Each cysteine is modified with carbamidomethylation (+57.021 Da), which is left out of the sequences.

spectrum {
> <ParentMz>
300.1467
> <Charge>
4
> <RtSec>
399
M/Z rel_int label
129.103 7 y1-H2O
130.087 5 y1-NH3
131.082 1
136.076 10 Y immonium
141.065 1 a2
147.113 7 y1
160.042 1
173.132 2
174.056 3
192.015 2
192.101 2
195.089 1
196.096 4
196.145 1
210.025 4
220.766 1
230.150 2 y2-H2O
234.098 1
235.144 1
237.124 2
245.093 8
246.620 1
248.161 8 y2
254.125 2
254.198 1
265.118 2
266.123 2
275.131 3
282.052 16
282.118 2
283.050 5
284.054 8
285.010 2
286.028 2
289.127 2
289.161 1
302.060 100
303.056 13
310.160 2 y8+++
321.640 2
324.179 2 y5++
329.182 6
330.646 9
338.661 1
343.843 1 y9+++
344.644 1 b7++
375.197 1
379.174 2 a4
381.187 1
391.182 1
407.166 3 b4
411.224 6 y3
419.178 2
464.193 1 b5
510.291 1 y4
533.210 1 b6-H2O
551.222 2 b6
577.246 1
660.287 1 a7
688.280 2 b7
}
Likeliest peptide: [Glu->pyro-Glu]-EGTHGSHVYTK
Probability: 0.70
Other candidates: -
Observed mass: 1196.558 Da

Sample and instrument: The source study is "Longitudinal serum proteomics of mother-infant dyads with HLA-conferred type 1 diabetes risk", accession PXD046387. The analysed material came from Homo sapiens. Sample conditions: material: serum; clinical group: HLA-conferred type 1 diabetes risk; time: time of delivery. Cleavage enzyme: trypsin. Acquisition: HCD on Q Exactive HF.